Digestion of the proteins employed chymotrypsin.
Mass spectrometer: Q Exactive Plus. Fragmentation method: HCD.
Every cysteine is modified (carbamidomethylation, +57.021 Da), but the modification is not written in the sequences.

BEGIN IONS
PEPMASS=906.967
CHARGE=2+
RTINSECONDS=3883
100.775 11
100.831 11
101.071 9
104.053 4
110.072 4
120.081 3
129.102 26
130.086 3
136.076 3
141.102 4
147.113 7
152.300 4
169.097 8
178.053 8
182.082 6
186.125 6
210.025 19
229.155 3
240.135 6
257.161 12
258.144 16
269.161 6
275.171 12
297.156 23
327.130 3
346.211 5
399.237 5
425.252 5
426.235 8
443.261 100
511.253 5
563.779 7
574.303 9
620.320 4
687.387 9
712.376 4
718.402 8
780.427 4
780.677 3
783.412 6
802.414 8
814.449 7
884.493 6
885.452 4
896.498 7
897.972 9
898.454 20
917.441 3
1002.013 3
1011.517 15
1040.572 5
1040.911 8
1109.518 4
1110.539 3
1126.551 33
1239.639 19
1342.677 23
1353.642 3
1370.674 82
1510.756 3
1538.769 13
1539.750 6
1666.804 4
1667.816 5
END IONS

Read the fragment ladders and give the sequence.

Precursor: m/z 906.967; charge: 2+; neutral mass: 1811.919 Da.

The y-ion series, read from the C-terminus, with a start of 19.018 (water plus a proton):
y1 147.113: +128.095 = K
y2 275.171: +128.058 = Q
y3 346.211: +71.040 = A
y4 443.261: +97.050 = P
y5 574.303: +131.042 = M
y6 687.387: +113.084 = L/I
y7 802.414: +115.027 = D
y8 917.441: +115.027 = D
Remaining mass between the last y ion and MH+: 895.49 = a gap, not read here

With a proton (1.007) as the starting point, the b ladder from the N-terminus reads:
b(n) 399.237: +398.230 = a gap, not read here
b(n) 712.376: +313.139 = a gap, not read here
b(n) 783.412: +71.036 = A
b(n) 896.498: +113.086 = L/I
b(n) 1011.517: +115.019 = D
b(n) 1126.551: +115.034 = D
b(n) 1239.639: +113.088 = L/I
b(n) 1370.674: +131.035 = M
b(n) 1538.769: +168.095 = a gap that could be A + P
From the last b ion to the whole peptide (MH+ - H2O): 256.15 = a gap that could be K + Q

Sequence with mass gaps: [398.230][313.139]ALDDLMPAQK. Any L could be I.

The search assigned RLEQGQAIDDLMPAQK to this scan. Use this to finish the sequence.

- RLE: calculated 398.228, observed 398.230
- QGQ: calculated 313.139, observed 313.139
Calculated mass 1811.920 Da; observed 1811.919 Da.

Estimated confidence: 99%
Labelled peaks: immonium Q (101.071); immonium M (104.053); y(1)-H2O (129.102); y(1)-NH3 (130.086); int PA-CO (141.102); y(1) (147.113); int PA (169.097); y(2)-H2O (257.161); y(2)-NH3 (258.144); y(2) (275.171); int PAQ (297.156); y(3) (346.211); b(3) (399.237); y(4)-H2O (425.252); y(4)-NH3 (426.235); y(4) (443.261); b(10)++ (563.779); y(5) (574.303); b(11)++ (620.320); y(6) (687.387); b(6) (712.376); b(7) (783.412); y(7) (802.414); b(8) (896.498); p-H2O++ (897.972); p-NH3++ (898.454); y(8) (917.441); b(9) (1011.517); b(10)-NH3 (1109.518); b(10) (1126.551); b(11) (1239.639); a(12) (1342.677); b(12)-NH3 (1353.642); b(12) (1370.674); b(14) (1538.769)